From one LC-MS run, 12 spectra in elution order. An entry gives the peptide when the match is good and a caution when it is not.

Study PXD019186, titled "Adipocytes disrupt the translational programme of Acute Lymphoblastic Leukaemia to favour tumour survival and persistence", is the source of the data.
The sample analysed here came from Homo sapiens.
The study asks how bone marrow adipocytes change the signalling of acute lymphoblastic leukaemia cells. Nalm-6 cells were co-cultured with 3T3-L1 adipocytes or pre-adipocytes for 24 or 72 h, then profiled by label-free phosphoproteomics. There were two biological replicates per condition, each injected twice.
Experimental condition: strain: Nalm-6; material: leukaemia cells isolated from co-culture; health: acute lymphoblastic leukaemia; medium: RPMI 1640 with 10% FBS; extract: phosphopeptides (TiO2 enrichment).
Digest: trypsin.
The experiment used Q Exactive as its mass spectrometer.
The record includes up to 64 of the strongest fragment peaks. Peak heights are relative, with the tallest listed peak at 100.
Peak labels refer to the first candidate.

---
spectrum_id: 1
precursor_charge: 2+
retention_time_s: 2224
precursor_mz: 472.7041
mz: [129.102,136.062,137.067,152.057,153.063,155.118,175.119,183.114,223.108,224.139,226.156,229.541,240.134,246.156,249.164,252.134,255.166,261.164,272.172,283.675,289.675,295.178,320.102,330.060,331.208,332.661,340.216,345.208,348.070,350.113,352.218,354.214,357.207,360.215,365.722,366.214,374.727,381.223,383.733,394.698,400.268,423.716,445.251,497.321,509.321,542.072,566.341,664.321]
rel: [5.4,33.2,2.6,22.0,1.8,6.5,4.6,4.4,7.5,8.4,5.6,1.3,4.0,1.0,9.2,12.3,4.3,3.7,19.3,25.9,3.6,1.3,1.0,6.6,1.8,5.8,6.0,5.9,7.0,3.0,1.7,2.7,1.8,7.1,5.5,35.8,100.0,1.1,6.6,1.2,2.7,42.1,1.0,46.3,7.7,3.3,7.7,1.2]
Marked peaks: y1 at 175.119, y2 at 272.172, y3 at 400.268, y4 at 497.321, y4^2+ at 249.164, y5 at 664.321, y5^2+ at 332.661, y5-H3PO4 at 566.341, y5-H3PO4^2+ at 283.675, y6-H3PO4^2+ at 340.216, b2-H3PO4 at 183.114, b3-H3PO4 at 350.113, prec-H3PO4^2+ at 423.716
Match: S[Phospho]LS[Phospho]PKPR (99%)
Modified residues: phosphorylation on S1 and phosphorylation on S3 | Bonds covered: 5 of 6 | Protein's organism: Homo sapiens

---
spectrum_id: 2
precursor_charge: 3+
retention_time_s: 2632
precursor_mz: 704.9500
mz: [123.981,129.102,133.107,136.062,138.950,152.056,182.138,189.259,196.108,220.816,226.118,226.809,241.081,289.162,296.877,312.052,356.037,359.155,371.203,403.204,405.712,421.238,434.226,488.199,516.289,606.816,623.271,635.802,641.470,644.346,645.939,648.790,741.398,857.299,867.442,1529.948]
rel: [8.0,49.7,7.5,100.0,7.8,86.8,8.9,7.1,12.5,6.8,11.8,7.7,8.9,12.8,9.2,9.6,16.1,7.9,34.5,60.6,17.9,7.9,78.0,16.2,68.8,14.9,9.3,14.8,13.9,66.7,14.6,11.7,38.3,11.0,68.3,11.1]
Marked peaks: y2 at 289.162, y3 at 403.204, y4 at 516.289, y5 at 644.346, y6 at 741.398, y6^2+ at 371.203, b3 at 359.155, b4 at 488.199, y7-H3PO4^2+ at 405.712, y8-H3PO4 at 867.442, y8-H3PO4^2+ at 434.226, int PQ at 226.118
Match: DDKEEEEDGTGS[Phospho]PQLNNR (99%)
Modified residues: phosphorylation on S12 | Bonds covered: 7 of 17 | Protein's organism: Homo sapiens

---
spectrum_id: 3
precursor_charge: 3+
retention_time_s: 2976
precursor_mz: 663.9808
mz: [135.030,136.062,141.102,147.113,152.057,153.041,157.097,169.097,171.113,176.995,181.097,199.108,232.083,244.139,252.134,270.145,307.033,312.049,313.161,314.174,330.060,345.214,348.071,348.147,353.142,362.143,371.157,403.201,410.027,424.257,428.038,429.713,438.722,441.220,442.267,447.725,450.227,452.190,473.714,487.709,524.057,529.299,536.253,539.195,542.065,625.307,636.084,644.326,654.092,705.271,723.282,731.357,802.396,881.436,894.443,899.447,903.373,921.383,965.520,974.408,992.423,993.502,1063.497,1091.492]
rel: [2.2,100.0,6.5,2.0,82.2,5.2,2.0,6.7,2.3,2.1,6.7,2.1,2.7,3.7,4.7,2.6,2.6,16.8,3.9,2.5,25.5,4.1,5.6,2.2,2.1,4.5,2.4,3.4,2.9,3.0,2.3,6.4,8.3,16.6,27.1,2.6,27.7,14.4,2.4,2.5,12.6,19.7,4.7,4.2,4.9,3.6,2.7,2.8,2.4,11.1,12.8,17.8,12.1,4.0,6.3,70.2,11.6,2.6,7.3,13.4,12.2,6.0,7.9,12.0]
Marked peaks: y1 at 147.113, y3 at 345.214, y4 at 442.267, y5 at 529.299, y6 at 644.326, y7 at 731.357, y8 at 802.396, y9 at 899.447, y9^2+ at 450.227, b2 at 244.139, b4 at 539.195, b6 at 723.282, b6^2+ at 362.143, b8 at 921.383, b9 at 992.423, b10 at 1091.492, y4-H2O at 424.257, y9-H2O at 881.436, b3-H3PO4 at 313.161, b4-H3PO4 at 441.220, b6-H3PO4 at 625.307, b6-H2O at 705.271, b6-H2O^2+ at 353.142, b8-H2O at 903.373, b8-H2O^2+ at 452.190, b9-H3PO4 at 894.443, b9-H2O at 974.408, b9-H3PO4^2+ at 447.725, b9-H2O^2+ at 487.709, b10-H3PO4 at 993.502, a10 at 1063.497, int PA-CO at 141.102, int PA at 169.097, int AV at 171.113, int PT-H2O at 181.097, int PT at 199.108, int PTA-H2O at 252.134, int PTA at 270.145, int PASD at 371.157
Match: RSS[Phospho]QPSPTAVPASDSPPTK (85%); else RS[Phospho]SQPSPTAVPASDSPPTK (15%)
These differ only in where the modification sits.
Modified residues: phosphorylation on S3 | Bonds covered: 13 of 18 | Protein's organism: Homo sapiens

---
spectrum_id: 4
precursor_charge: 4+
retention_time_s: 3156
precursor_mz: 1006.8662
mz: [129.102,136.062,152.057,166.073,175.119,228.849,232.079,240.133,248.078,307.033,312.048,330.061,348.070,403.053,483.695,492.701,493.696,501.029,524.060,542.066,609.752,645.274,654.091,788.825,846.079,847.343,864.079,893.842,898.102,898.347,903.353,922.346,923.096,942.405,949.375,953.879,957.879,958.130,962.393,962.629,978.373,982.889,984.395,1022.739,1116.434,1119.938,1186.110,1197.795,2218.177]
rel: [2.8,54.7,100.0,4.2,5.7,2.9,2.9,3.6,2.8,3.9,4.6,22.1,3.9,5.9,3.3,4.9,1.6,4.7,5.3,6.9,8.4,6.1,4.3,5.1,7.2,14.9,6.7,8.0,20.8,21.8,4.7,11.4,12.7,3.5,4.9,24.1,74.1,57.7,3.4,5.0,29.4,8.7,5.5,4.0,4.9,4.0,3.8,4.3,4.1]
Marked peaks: y1 at 175.119, y5 at 645.274, y7 at 847.343, y8 at 984.395, y8^2+ at 492.701, y10^2+ at 609.752, b2 at 240.133, b8 at 898.347, y8-H2O^2+ at 483.695
Match: [Gln->pyro-Glu]-QKPESDDDS[Phospho]DRENKGEDT[Phospho]EMQNDSFHSDSHMDR (45%); else [Gln->pyro-Glu]-QKPESDDDS[Phospho]DRENKGEDTEMQNDS[Phospho]FHSDSHMDR (5%); else something else (50%)
These differ only in where the modification sits.

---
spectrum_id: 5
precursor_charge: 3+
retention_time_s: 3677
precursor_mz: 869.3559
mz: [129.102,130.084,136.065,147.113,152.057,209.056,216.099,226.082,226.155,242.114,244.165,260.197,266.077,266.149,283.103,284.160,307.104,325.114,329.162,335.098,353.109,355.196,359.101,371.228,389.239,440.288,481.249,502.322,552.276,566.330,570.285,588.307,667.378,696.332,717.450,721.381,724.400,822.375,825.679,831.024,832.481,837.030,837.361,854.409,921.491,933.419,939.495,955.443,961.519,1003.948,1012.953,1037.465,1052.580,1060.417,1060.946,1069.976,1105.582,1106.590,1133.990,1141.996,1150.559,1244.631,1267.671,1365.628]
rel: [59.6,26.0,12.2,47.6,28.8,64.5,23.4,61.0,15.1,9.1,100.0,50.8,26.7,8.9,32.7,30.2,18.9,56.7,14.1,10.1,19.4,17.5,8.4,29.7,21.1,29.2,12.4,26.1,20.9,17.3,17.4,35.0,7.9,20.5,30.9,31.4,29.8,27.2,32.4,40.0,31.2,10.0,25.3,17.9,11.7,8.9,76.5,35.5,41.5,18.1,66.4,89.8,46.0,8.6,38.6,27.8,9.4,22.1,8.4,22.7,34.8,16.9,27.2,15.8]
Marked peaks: y1 at 147.113, y2 at 260.197, y3 at 389.239, y4 at 502.322, y6 at 717.450, y7 at 832.481, y8 at 961.519, b2 at 226.082, b3 at 283.103, y1-H2O at 129.102, y1-NH3 at 130.084, y3-H2O at 371.228, y14-H3PO4^2+ at 854.409, y16-H3PO4^2+ at 955.443, y17-H3PO4^2+ at 1012.953, y18-H3PO4^2+ at 1069.976, y20-H3PO4^2+ at 1141.996, b2-NH3 at 209.056, b3-NH3 at 266.077, b4-NH3 at 353.109, b19-H3PO4^2+ at 1060.417
Match: [Gln->pyro-Glu]-QNGSNDSDRYS[Phospho]DNEEDSKIELK (90%); else [Gln->pyro-Glu]-QNGSNDS[Phospho]DRYSDNEEDSKIELK (10%)
These differ only in where the modification sits.
Modified residues: cyclisation to pyroglutamate on the N-terminus and phosphorylation on S11 | Bonds covered: 9 of 21 | Protein's organism: Homo sapiens

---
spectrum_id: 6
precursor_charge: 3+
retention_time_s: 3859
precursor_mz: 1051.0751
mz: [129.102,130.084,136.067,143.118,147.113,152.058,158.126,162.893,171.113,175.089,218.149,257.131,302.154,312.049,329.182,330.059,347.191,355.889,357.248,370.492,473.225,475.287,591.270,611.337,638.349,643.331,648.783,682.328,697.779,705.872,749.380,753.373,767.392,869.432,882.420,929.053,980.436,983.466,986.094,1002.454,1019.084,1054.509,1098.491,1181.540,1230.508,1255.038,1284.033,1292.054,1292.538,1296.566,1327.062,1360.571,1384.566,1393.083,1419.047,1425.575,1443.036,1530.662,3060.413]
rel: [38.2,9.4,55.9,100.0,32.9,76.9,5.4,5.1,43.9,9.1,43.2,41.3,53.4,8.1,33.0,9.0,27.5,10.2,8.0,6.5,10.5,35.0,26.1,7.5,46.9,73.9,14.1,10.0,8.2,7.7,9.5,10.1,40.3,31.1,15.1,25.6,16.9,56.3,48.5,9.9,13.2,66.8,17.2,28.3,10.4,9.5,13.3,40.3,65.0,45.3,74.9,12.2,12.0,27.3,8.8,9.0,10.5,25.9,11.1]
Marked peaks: y1 at 147.113, y2 at 218.149, y3 at 347.191, y4 at 475.287, y5 at 638.349, y6 at 767.392, y7 at 882.420, y8 at 983.466, y9 at 1098.491, b2 at 171.113, b3 at 302.154, b7 at 643.331, b9 at 869.432, b11 at 1054.509, b13 at 1384.566, y1-H2O at 129.102, y1-NH3 at 130.084, y3-H2O at 329.182, y6-H2O at 749.380, y10-H3PO4 at 1181.540, y10-H3PO4^2+ at 591.270, y11-H3PO4 at 1296.566, y11-H3PO4^2+ at 648.783, b15-H3PO4 at 1530.662, a2 at 143.118
Match: GLMAGGRPEGQYS[Phospho]EDEDT[Phospho]DTDEYKEAK (95%)
Modified residues: phosphorylation on S13 and phosphorylation on T18 | Bonds covered: 15 of 26 | Protein's organism: Homo sapiens

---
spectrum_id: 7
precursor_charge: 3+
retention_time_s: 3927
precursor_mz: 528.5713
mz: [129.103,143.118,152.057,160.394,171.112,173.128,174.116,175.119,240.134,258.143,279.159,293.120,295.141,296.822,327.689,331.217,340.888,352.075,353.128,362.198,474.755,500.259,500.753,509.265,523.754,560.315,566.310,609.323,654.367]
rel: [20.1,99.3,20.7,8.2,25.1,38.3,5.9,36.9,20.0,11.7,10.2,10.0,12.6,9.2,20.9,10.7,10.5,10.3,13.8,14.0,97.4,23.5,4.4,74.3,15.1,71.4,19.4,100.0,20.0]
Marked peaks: y1 at 175.119, y2 at 331.217, y4^2+ at 279.159, y5 at 654.367, y5^2+ at 327.689, b2 at 171.112, b3 at 258.143, y6-H3PO4^2+ at 362.198, y8-H3PO4^2+ at 474.755, b3-H2O at 240.134, a2 at 143.118
Match: GLSLS[Phospho]PQS[Phospho]PPERR (90%); else GLS[Phospho]LSPQS[Phospho]PPERR (10%)
These differ only in where the modification sits.
Modified residues: phosphorylation on S5 and phosphorylation on S8 | Bonds covered: 6 of 12 | Protein's organism: Homo sapiens

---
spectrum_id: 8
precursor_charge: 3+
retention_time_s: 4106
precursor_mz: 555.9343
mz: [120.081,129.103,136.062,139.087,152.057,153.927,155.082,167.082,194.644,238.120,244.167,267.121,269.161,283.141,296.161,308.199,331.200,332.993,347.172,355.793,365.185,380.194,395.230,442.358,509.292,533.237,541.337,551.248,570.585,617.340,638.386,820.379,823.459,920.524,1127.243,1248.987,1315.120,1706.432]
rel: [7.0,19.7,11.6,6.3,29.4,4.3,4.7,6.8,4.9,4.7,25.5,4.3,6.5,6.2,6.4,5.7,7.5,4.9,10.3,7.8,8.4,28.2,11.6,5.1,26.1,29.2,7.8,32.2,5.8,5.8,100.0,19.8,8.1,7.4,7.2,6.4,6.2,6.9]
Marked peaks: y2 at 244.167, y3 at 331.200, y5 at 541.337, y6 at 638.386, y9 at 920.524, y10^2+ at 509.292, y1-H2O at 129.103, b6-H3PO4 at 551.248, int PG at 155.082, int PGQ at 283.141, int PPT at 296.161, int PPI at 308.199, int PPGQ at 380.194, int PPIS at 395.230
Match: GES[Phospho]PPTPPGQPPISPK (65%); else GESPPT[Phospho]PPGQPPISPK (25%)
These differ only in where the modification sits.
Protein's organism: Homo sapiens

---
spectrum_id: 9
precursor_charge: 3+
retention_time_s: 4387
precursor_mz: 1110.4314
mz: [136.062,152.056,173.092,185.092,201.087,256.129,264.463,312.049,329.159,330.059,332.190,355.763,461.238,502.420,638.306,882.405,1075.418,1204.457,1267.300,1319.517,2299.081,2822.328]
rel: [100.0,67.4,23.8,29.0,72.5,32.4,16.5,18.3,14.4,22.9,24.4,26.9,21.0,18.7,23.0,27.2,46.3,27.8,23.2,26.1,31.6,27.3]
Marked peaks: y3 at 332.190, y4 at 461.238, b2 at 201.087, y10-H3PO4 at 1075.418, y11-H3PO4 at 1204.457, a2 at 173.092
Match: AEEPPSQLDQDTQVQDMDEGS[Phospho]DDEEEGQK (60%); else something else (40%)

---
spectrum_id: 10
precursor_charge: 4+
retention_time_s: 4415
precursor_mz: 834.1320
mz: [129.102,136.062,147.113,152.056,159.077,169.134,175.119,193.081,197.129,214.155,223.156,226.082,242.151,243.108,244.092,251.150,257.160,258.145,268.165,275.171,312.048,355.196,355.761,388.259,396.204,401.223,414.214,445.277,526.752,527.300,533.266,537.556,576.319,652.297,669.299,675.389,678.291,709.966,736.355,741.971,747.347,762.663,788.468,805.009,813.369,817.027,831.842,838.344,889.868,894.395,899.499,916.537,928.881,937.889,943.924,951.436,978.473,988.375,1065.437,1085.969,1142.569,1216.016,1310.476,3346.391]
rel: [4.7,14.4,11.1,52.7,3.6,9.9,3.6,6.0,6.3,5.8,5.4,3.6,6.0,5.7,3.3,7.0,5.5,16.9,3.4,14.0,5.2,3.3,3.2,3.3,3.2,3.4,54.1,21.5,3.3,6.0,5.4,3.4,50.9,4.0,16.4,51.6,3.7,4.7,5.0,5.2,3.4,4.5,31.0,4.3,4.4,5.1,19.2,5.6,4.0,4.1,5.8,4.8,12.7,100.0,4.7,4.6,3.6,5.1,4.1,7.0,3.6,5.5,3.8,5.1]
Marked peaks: y1 at 147.113, y2 at 275.171, y3 at 388.259, y4 at 445.277, y5 at 576.319, y6 at 675.389, y7 at 788.468, y8 at 916.537, b2 at 242.151, y1-H2O at 129.102, y2-H2O at 257.160, y2-NH3 at 258.145, y8-NH3 at 899.499, b6-NH3^2+ at 355.196, a2 at 214.155, int LVMG at 401.223
Match: QLQDKLNES[Phospho]DEQHQENEGTNQLVMGIQK (60%); else QLQDKLNESDEQHQENEGT[Phospho]NQLVMGIQK (30%)
These differ only in where the modification sits.
Protein's organism: Homo sapiens

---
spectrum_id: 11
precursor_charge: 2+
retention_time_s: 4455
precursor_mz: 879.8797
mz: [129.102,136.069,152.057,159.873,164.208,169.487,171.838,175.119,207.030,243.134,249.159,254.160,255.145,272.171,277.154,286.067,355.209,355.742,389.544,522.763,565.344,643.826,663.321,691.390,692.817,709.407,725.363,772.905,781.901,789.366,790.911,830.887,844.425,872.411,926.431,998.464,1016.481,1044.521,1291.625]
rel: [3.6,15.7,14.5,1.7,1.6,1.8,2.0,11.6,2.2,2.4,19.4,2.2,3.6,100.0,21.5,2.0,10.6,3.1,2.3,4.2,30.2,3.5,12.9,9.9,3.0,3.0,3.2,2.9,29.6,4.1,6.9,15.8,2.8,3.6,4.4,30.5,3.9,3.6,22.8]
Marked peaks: y1 at 175.119, y2 at 272.171, y5 at 663.321, b2 at 277.154, b7 at 872.411, y2-H2O at 254.160, y2-NH3 at 255.145, y3-H3PO4 at 355.209, y5-H3PO4 at 565.344, y7-H3PO4 at 789.366, y8-H3PO4 at 926.431, y12-H3PO4^2+ at 692.817, b9-H3PO4 at 998.464, a2 at 249.159, prec-H3PO4^2+ at 830.887, int LE at 243.134
Match: IYLESEHGS[Phospho]PLT[Phospho]PR (99%)
Modified residues: phosphorylation on S9 and phosphorylation on T12 | Bonds covered: 5 of 13 | Protein's organism: Homo sapiens

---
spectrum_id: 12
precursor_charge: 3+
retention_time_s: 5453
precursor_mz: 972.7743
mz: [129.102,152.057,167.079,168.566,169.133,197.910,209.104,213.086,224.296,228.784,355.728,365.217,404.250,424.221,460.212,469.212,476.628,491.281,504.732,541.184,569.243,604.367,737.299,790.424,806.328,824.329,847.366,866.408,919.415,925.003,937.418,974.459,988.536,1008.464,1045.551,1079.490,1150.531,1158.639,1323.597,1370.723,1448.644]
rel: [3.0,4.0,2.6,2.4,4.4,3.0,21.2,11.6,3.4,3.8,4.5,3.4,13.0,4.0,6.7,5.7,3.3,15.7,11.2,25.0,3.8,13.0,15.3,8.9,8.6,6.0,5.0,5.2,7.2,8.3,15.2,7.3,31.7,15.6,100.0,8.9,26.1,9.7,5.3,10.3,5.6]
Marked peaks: y4 at 404.250, y5 at 491.281, y6 at 604.367, y8 at 790.424, y10 at 988.536, y11 at 1045.551, y12 at 1158.639, y14 at 1370.723, y19^2+ at 919.415, b2 at 209.104, b5 at 541.184, b7 at 737.299, b8 at 824.329, b9 at 937.418, b9^2+ at 469.212, b10 at 1008.464, b10^2+ at 504.732, b11 at 1079.490, b12 at 1150.531, y1-H2O at 129.102, b8-H2O at 806.328, b9-H2O^2+ at 460.212, b16-H3PO4 at 1448.644, int DP at 213.086
Match: AHC[Carbamidomethyl]GDPVSLAAAGDGS[Phospho]PDIGPTGELSGSLK (99%)
Modified residues: carbamidomethylation on C3 and phosphorylation on S16 | Bonds covered: 16 of 29 | Protein's organism: Homo sapiens